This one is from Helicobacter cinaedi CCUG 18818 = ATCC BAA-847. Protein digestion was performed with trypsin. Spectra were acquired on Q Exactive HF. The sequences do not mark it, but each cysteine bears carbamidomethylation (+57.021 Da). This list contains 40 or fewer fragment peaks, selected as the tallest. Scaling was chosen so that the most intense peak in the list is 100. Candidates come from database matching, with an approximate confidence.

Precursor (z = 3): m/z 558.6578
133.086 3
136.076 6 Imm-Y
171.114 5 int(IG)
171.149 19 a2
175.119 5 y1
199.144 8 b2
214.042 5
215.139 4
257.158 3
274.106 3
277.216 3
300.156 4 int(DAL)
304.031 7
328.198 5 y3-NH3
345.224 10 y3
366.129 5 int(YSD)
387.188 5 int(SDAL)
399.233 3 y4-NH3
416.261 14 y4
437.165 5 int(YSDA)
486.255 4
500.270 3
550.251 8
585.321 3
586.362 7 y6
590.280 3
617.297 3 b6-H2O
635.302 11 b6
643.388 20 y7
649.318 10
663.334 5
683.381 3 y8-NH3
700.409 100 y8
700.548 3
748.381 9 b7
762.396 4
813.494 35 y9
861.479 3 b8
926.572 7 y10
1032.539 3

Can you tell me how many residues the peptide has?
Number of residues: 17.

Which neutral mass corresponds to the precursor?
Mass (neutral) 1672.952 Da, computed as (m/z − 1.00728) × 3.

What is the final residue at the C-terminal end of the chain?
R, arginine.

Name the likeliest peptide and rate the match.
VVYSDALIIGGGLAGLR
Probability: 99%

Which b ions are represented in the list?
b2, b6, b7 and b8.